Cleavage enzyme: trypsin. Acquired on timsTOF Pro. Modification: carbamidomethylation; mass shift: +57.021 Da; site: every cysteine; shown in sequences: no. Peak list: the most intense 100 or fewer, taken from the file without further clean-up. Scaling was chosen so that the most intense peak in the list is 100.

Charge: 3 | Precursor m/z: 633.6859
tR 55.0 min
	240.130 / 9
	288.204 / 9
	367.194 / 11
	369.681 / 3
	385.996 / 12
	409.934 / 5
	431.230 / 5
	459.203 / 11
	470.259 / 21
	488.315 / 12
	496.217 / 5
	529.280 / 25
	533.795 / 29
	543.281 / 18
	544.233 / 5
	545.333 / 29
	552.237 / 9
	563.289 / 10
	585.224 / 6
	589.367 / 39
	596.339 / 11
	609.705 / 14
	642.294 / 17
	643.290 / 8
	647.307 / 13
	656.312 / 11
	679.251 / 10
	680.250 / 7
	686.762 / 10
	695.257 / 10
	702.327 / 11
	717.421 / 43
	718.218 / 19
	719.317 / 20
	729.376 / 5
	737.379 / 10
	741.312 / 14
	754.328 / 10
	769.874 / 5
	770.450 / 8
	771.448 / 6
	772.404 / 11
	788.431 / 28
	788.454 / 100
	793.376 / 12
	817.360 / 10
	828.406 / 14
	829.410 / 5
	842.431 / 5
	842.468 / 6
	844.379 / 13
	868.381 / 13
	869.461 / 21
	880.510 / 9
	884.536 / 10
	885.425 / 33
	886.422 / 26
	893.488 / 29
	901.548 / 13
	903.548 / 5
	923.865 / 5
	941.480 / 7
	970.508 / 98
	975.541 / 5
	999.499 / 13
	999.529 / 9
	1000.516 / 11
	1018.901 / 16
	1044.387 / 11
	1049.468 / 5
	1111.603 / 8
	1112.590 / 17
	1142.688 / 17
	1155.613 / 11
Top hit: LECRPTAGILAQTTVIR (near certain)
PTMs: only the fixed ones; Error: -2.6 ppm; Protein match: Uncharacterized protein LOC113098012 (LOC113098012, A0A6P6PDN0); Observed mass: 1898.036 Da; Residues whose order the peaks leave open: E2-P5, T14-V15, I16-R17
Ion assignments: 288.204 is y2; 488.315 is y4; 589.367 is y5; 717.421 is y6; 788.454 is y7; 901.548 is y8; 1142.688 is y11; 893.488 is y16++; 656.312 is b5; 828.406 is b7; 885.425 is b8; 1111.603 is b10; 770.450 is y7-H2O; 771.448 is y7-H2O isotope; 829.410 is b7 isotope; 886.422 is b8 isotope